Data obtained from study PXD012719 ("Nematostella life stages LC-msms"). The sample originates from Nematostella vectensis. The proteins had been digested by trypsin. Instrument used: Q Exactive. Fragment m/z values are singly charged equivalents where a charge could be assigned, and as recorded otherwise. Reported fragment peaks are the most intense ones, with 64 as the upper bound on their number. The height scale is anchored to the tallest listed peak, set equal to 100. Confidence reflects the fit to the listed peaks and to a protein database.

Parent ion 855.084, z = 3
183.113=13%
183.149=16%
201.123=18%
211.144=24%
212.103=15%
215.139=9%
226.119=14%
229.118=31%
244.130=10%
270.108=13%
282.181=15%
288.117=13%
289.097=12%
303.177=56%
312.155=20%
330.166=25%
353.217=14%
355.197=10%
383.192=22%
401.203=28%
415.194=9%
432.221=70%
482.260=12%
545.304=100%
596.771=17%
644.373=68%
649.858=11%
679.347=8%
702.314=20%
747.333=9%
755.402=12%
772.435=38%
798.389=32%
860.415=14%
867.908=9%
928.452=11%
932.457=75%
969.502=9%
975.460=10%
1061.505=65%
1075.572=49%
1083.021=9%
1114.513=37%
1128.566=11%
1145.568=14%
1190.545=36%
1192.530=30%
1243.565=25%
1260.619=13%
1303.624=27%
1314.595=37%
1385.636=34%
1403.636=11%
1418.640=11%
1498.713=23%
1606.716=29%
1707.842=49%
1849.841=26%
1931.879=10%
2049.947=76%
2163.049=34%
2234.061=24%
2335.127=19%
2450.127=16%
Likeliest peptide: LDTALTVDKGMDLEEC(+57.02)QVIEQR 0.99
PTMs: carbamidomethylation on C16; Formula: C106H179N29O40S2; Calculated monoisotopic mass: 2562.2306 Da; Bond coverage: 18 of 21; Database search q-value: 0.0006; Observed mass: 2562.230 Da; Order taken from the database: T6-V7, G10-M11, Q21-R22
Peak annotations: 201.12: a2 | 215.14: int. LT | 229.12: b2 | 244.13: int. DK | 270.11: int. DTA-H2O | 288.12: int. DTA | 289.10: int. C(+57.02)Q | 303.18: y2 | 312.16: b3-H2O | 330.17: b3 | 383.19: b4-H2O | 401.20: b4 | 415.19: y3-NH3 | 432.22: y3 | 545.30: y4 | 644.37: y5 | 755.40: y6-NH3 | 772.44: y6 | 867.91: y14++ | 932.46: y7 | 1061.51: y8 | 1128.57: b11-NH3 | 1190.55: y9 | 1260.62: b12 | 1303.62: y10 | 1418.64: y11 | 1606.72: y13 | 1849.84: y15 | 1931.88: y16-NH3 | 2049.95: y17 | 2163.05: y18 | 2234.06: y19 | 2335.13: y20 | 2450.13: y21